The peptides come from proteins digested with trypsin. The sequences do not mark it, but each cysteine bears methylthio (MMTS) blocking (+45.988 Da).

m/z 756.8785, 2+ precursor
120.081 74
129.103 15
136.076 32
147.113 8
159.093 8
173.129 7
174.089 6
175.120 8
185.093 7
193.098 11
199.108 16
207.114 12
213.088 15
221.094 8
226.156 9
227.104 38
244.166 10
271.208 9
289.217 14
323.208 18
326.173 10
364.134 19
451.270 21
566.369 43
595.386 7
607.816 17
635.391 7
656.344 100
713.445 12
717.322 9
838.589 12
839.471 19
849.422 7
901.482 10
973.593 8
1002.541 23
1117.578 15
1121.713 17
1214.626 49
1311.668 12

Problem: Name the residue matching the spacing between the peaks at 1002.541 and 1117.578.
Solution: Gap: 115.037 | Match: aspartate (D) | Residue mass: 115.027

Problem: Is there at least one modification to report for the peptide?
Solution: No, none.

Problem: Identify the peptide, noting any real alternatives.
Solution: NSPPDYGFILFSR 0.99

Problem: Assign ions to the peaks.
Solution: 120.081 (Imm-F), 136.076 (Imm-Y), 174.089 (a_2), 175.120 (y_1), 185.093 (internal SP), 193.098 (internal YG-CO), 213.088 (internal PD), 221.094 (internal YG), 607.816 (y_10++), 635.391 (y_5), 656.344 (y_11++), 1002.541 (y_8), 1117.578 (y_9), 1214.626 (y_10), 1311.668 (y_11)

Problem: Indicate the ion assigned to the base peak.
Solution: Ion y_11++ is the peak at m/z 656.344: the last 11 residues (PPDYGFILFSR), charge 2+.

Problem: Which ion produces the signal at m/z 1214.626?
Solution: Assignment for m/z 1214.626: y_10, i.e. the last 10 residues (PDYGFILFSR), charge 1+.